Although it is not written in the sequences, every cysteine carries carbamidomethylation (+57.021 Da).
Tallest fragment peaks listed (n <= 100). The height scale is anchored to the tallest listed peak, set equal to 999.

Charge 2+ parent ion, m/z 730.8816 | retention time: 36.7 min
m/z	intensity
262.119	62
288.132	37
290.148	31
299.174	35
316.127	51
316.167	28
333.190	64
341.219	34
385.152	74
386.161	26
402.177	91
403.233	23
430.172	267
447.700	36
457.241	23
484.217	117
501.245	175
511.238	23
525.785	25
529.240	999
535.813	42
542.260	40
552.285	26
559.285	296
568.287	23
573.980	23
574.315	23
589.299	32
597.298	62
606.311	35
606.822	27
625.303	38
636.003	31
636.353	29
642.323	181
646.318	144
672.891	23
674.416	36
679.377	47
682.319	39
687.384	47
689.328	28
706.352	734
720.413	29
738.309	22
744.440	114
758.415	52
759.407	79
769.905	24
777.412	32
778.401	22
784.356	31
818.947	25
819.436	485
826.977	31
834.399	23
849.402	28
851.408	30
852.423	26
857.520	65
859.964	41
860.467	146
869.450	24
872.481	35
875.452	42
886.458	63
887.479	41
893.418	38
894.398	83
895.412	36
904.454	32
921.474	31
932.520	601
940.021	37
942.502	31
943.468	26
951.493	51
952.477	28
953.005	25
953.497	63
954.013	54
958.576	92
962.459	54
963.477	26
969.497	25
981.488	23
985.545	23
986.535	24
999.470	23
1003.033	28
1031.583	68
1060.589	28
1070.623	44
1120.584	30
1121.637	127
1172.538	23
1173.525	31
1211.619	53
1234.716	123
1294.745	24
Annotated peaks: 333.190 -> y3 | 559.285 -> y5 | 706.352 -> y6 | 819.436 -> y7 | 932.520 -> y8 | 1031.583 -> y9 | 316.127 -> b3 | 430.172 -> b4 | 529.240 -> b5 | 642.323 -> b6 | 542.260 -> y5-NH3 | 689.328 -> y6-NH3 | 625.303 -> b6-NH3 | 288.132 -> a3 | 402.177 -> a4 | 501.245 -> a5 | 262.119 -> int. FN
Best match: [-17.0265]-QGFNVLIFPEGTR
Estimated probability: 0.99
Modified residues: cyclisation to pyroglutamate on the N-terminus
Elemental formula: C68H101N17O19
Precursor error: +1.8 ppm
Intensity explained: 54%
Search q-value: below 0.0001
Measured neutral mass: 1459.749 Da

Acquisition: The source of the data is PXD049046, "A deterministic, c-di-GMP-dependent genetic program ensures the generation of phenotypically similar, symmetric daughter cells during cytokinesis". Organism: Myxococcus xanthus. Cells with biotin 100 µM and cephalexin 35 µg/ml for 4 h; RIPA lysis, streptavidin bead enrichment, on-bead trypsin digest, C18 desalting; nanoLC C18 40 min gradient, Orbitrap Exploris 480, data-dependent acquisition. Sample details: material: cells; treatment: biotin 100 µM and cephalexin 35 µg/ml; time: 4 h; medium: 1% CTT liquid medium; extract: streptavidin enrichment of biotinylated proteins, on-bead tryptic digest. Proteins were digested with trypsin. Instrument: Orbitrap Exploris 480 (fragmentation by HCD).